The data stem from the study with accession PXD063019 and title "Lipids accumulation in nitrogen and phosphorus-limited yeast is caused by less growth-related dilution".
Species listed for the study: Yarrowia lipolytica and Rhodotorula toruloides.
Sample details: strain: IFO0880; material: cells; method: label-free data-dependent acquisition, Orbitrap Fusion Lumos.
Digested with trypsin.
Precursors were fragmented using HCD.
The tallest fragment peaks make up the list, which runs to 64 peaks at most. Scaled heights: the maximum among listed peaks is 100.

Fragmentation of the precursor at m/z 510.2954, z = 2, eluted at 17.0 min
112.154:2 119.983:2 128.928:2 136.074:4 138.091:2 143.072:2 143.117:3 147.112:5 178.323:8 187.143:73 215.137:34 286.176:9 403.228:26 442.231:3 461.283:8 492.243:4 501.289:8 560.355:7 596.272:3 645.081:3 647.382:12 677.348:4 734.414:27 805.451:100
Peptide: TIASSVSARK (high, 99%)
Elemental formula: C42H78N14O15; Calculated monoisotopic mass: 1018.5771 Da; Mass error: -0.8 ppm; Backbone bonds with an ion: 6 of 9; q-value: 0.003; Measured neutral mass: 1018.576 Da; Peptide ends: one end was not made by the enzyme; Residues whose order the peaks leave open: T1-I2, S7-R9
Assigned peaks: y1 147.112, a2 187.143, b2 215.137, b3 286.176, y8(2+) 403.228, b5-18 442.231, y4 461.283, prec-18(2+) 501.289, y5 560.355, y6 647.382, y7 734.414, y8 805.451